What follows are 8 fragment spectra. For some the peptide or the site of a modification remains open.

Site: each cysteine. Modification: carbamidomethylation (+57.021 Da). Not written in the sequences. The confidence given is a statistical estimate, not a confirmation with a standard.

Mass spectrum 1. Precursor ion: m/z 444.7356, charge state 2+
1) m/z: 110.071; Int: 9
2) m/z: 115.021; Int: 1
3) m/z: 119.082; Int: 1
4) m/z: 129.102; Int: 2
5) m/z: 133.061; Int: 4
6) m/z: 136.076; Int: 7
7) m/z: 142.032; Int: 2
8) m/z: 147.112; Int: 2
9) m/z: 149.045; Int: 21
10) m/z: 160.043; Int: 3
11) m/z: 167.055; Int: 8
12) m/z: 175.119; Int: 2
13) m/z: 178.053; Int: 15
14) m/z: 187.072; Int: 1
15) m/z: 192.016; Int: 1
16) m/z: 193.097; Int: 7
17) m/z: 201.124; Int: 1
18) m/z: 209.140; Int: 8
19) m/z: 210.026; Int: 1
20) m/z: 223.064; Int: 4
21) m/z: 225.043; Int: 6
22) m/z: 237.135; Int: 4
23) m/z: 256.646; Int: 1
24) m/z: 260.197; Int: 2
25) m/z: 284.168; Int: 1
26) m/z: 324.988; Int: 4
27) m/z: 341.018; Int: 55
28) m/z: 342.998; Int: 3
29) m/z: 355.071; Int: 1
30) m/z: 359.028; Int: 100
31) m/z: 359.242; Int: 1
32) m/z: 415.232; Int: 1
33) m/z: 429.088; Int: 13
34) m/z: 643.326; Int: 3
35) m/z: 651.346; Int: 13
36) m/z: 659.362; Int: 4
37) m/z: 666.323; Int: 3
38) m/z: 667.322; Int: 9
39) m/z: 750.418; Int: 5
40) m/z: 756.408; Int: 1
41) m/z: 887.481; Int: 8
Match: KTGQPMIN
Match confidence: possible, 60%
Alternatives: none in contention
Peaks accounted for:
* 133.061 = y1 +N
* 415.232 = b4
* 256.646 = b5++ +P
* 643.326 = b6 +M
* 756.408 = b7 +I

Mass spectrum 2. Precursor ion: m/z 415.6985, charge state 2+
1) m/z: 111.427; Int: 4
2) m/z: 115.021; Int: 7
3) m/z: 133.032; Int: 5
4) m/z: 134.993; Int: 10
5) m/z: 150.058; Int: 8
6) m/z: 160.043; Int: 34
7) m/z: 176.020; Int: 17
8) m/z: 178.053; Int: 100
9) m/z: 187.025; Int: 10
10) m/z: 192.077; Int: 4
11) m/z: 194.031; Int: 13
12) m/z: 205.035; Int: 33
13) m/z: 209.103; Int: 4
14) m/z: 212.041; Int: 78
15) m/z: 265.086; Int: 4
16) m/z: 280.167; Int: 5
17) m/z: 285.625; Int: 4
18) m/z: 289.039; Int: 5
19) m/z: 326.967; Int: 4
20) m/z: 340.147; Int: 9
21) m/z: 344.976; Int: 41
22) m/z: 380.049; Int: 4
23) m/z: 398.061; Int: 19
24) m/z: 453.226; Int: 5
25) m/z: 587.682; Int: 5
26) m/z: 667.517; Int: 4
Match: AHMLIDM
Match confidence: likely, 80%
Alternatives: none in contention
Peaks accounted for:
* 150.058 = y1 +M
* 265.086 = y2 +D
* 209.103 = b2 +AH
* 340.147 = b3 +M
* 453.226 = b4 +L

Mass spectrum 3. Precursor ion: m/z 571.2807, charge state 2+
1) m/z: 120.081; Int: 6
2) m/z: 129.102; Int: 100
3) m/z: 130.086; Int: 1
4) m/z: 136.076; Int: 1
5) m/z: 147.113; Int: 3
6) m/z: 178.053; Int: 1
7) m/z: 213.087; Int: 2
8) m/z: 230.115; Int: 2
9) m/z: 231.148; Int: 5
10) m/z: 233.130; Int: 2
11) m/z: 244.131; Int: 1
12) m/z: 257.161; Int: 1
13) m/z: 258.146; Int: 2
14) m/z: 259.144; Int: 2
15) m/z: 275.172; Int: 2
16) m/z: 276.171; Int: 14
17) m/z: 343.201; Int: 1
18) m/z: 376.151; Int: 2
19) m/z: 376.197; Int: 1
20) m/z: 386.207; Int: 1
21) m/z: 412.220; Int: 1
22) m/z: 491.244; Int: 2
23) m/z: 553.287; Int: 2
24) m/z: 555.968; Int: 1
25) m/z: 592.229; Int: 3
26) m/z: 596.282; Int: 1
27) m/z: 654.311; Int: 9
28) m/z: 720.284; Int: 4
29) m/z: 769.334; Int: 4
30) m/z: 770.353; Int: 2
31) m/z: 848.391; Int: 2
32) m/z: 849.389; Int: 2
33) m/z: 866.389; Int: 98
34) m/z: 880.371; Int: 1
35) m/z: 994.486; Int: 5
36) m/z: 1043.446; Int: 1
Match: FKPDYSEQK
Match confidence: confident, 99%
Alternatives: none in contention
Taxon: Homo sapiens; Order not fixed by the main ion series: S6-E7
Peaks accounted for:
* 147.113 = y1 +K
* 275.172 = y2 +Q
* 491.244 = y4 +SE
* 654.311 = y5 +Y
* 769.334 = y6 +D
* 866.389 = y7 +P
* 994.486 = y8 +K
* 276.171 = b2 +FK
* 129.102 = y1-H2O
* 130.086 = y1-NH3
* 257.161 = y2-H2O
* 258.146 = y2-NH3
* 386.207 = y3-H2O
* 848.391 = y7-H2O
* 259.144 = b2-NH3
* 849.389 = b7-H2O
* 213.087 = int(PD)
* 376.151 = int(PDY)
* 592.229 = int(PDYSE)
* 720.284 = int(PDYSEQ)
* 120.081 = Imm-F
* 136.076 = Imm-Y

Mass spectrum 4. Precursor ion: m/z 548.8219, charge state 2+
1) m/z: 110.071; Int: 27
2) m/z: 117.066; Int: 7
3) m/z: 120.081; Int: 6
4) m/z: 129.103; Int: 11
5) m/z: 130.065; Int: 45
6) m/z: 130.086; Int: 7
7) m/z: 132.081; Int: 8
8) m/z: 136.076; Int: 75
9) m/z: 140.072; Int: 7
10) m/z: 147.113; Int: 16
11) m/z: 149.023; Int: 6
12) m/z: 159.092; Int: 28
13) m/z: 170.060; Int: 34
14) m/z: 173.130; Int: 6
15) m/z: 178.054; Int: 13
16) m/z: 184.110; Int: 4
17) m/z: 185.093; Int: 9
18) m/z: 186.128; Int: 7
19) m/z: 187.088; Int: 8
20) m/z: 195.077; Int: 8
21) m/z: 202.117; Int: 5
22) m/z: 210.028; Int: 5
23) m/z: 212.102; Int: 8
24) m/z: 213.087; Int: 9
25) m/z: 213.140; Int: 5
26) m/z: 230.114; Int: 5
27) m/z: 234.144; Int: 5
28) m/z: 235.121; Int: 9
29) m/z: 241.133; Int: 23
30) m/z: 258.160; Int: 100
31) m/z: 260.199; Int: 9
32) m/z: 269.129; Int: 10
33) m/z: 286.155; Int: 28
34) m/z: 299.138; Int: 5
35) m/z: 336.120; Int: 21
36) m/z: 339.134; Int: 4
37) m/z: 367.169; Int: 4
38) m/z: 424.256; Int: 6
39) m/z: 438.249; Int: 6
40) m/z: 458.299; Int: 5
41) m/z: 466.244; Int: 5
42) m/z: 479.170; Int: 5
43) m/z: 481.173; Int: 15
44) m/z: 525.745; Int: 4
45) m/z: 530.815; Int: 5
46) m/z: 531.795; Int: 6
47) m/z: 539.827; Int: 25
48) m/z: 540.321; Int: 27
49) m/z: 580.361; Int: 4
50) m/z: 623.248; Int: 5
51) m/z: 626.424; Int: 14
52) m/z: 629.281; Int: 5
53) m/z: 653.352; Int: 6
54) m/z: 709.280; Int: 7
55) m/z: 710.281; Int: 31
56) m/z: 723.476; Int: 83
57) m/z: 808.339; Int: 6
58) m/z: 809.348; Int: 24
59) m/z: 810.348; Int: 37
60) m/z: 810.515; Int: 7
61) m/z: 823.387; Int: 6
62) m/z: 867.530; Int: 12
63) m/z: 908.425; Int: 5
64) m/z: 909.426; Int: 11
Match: QTGSPPVGLIK
Match confidence: confident, 99%
Alternatives: none in contention
Taxon: Homo sapiens; Order not fixed by the main ion series: Q1-T2, P6-L9
Peaks accounted for:
* 147.113 = y1 +K
* 260.199 = y2 +I
* 626.424 = y6
* 723.476 = y7 +P
* 810.515 = y8 +S
* 867.530 = y9 +G
* 230.114 = b2 +QT
* 129.103 = y1-H2O
* 130.086 = y1-NH3
* 212.102 = b2-H2O
* 213.087 = b2-NH3
* 269.129 = b3-H2O
* 202.117 = a2

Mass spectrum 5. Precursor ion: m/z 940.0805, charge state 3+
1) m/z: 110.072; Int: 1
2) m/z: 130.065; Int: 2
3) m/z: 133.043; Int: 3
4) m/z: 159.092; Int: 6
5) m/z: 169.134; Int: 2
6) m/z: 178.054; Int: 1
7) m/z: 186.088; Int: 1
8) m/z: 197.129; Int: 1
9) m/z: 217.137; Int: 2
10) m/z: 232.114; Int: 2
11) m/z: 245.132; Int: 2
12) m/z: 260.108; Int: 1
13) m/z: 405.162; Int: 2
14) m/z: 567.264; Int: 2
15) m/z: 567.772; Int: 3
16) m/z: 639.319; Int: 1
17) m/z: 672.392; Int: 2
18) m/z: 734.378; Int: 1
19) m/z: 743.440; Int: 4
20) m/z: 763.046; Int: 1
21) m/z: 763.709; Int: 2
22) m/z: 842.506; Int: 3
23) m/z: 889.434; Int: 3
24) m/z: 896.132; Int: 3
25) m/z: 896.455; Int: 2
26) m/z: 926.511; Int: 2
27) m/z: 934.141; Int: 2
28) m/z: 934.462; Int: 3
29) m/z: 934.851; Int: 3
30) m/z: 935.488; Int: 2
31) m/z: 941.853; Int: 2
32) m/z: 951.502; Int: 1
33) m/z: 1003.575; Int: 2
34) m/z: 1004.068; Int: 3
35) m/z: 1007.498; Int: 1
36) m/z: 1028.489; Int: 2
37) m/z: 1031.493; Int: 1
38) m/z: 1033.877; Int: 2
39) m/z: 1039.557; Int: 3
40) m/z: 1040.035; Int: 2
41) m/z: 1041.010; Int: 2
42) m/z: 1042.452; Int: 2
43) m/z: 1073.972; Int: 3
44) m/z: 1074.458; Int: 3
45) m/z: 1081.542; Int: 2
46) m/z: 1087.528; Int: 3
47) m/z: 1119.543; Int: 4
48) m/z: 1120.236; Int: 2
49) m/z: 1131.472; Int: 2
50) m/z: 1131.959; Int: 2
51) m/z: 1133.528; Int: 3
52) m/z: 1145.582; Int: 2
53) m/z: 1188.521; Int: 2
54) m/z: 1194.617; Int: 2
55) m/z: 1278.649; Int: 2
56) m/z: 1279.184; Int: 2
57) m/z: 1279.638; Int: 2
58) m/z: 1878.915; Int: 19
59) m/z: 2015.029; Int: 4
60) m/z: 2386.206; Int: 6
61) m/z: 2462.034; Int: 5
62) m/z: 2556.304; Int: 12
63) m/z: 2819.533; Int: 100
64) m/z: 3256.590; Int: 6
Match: IGWSLDSCSTQLGEEPFSYGYGGTGK + a sodium ion in place of a proton (+21.982 Da) (site open)
Match confidence: possible, 40%
Alternatives: none in contention
Peaks accounted for:
* 639.319 = y7
* 1133.528 = y11
* 567.264 = y11++
* 1073.972 = y20++
* 1131.472 = y21++ +D
* 2462.034 = y23 +SL
* 133.043 = Imm-C(cam)
* 159.092 = Imm-W

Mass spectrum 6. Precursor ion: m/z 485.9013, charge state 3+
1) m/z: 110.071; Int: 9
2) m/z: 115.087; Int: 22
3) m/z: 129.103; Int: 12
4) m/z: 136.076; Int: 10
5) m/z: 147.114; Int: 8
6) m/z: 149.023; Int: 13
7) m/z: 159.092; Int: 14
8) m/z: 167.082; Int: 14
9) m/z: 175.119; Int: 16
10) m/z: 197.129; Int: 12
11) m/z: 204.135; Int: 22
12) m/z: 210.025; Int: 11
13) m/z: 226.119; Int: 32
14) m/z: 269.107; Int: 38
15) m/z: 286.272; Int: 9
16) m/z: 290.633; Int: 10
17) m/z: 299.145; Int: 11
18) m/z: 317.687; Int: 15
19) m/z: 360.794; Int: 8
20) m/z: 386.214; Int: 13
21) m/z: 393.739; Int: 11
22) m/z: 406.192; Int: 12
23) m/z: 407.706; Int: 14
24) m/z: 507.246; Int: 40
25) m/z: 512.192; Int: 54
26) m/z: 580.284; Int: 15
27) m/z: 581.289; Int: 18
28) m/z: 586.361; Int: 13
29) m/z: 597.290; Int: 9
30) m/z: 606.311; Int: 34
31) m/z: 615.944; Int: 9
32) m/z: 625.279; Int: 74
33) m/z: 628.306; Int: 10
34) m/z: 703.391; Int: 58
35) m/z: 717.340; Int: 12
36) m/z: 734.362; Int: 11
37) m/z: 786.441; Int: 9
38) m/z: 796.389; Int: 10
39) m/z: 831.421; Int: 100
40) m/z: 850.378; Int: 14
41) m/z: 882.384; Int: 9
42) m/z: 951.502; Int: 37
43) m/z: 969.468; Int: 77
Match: MHN[+0.9840]QIPQVTSDGK
Match confidence: probable, 85%
Alternatives: MHNQ[+0.9840]IPQVTSDGK (unlikely, 10%)
Taxon: Homo sapiens; Order not fixed by the main ion series: M1-H2, N3-Q4, S10-D11
Peaks accounted for (first sequence):
* 147.114 = y1 +K
* 204.135 = y2 +G
* 406.192 = y4 +SD
* 507.246 = y5 +T
* 606.311 = y6 +V
* 734.362 = y7 +Q
* 831.421 = y8 +P
* 269.107 = b2 +MH
* 512.192 = b4 +N[+0.9840]Q
* 625.279 = b5 +I
* 850.378 = b7 +PQ
* 129.103 = y1-H2O
* 717.340 = y7-NH3
* 407.706 = y8-NH3++
* 226.119 = int(PQ)
* 110.071 = Imm-H

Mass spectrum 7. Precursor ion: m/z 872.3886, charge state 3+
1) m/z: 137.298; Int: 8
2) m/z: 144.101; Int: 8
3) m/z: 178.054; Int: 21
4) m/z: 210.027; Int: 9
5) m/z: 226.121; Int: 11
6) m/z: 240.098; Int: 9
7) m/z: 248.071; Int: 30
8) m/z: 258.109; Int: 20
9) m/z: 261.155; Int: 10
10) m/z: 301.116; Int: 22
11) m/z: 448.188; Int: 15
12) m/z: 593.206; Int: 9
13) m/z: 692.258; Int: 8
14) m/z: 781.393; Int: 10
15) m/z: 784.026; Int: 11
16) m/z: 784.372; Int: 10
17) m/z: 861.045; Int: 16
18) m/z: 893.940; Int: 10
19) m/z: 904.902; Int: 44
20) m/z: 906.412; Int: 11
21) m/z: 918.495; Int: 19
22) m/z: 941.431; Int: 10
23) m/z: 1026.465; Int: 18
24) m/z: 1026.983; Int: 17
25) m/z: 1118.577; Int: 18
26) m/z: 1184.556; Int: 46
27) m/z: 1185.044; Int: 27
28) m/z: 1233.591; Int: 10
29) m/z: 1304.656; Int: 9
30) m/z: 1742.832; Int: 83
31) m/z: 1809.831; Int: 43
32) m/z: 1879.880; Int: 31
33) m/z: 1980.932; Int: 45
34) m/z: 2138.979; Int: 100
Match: SCTQSATAPQQEADAEVNTETLNK with a sodium ion in place of a proton (+21.982 Da) (unlocalised)
Match confidence: possible, 40%
Alternatives: none in contention
Peaks accounted for:
* 261.155 = y2 +NK
* 918.495 = y8
* 1118.577 = y10 +AE
* 1233.591 = y11 +D
* 1304.656 = y12 +A
* 904.902 = y16++
* 1879.880 = y17 +A
* 1980.932 = y18 +T
* 1026.465 = y19++ +A
* 2138.979 = y20 +S
* 1184.556 = y22++ +TQ
* 248.071 = b2 +SC
* 226.121 = int(PQ)
* 258.109 = int(ADA)

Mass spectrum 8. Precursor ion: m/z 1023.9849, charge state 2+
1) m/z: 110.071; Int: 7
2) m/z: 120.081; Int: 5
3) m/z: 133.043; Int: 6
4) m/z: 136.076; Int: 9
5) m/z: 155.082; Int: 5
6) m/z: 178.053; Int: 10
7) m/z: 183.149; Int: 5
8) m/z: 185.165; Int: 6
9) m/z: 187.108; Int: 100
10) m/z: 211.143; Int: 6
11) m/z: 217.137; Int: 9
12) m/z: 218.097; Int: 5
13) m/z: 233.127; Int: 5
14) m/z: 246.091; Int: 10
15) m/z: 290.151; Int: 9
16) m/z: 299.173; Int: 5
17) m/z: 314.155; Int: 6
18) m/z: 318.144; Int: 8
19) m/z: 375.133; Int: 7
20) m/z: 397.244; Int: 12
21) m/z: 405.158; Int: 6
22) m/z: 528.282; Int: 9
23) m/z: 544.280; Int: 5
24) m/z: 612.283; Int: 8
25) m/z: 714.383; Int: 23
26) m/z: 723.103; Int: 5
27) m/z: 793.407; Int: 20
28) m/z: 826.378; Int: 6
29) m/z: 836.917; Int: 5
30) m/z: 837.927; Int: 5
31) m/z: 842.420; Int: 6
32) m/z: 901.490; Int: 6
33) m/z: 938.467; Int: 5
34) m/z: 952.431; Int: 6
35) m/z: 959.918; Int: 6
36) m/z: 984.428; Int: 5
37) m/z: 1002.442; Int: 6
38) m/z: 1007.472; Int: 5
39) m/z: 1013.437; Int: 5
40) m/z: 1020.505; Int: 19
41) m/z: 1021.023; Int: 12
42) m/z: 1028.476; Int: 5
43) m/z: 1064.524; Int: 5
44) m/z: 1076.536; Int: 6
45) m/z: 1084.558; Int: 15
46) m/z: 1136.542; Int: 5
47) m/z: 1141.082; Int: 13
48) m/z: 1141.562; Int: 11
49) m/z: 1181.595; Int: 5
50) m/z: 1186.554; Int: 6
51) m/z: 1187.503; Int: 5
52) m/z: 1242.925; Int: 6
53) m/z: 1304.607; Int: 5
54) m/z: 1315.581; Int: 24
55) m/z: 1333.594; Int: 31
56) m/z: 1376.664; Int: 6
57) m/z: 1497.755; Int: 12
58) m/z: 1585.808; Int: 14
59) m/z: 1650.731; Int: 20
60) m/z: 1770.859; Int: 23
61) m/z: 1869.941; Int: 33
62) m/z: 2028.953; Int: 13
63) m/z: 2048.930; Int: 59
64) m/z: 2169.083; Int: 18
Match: LTHMEPQDFSFPGYPLPA
Match confidence: probable, 85%
Alternatives: none in contention
Taxon: Homo sapiens; Order not fixed by the main ion series: L1-E5, P6-D8, F9-F11, P12-Y14, P15-L16, P17-A18
Peaks accounted for:
* 187.108 = y2 +PA
* 397.244 = y4 +PL
* 714.383 = y7 +PGY
* 612.283 = b5
* 952.431 = b8 +PQD
* 1333.594 = b11 +FSF
* 1650.731 = b14 +PGY
* 1315.581 = b11-H2O
* 318.144 = int(PGY)
* 528.282 = int(PGYPL)
* 110.071 = Imm-H
* 120.081 = Imm-F
* 136.076 = Imm-Y

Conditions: Sample: Homo sapiens. Proteins were cut into peptides with trypsin. Recorded on LTQ Orbitrap Elite. Multiply charged fragments may be listed at their singly charged m/z, since the data were charge-deconvoluted.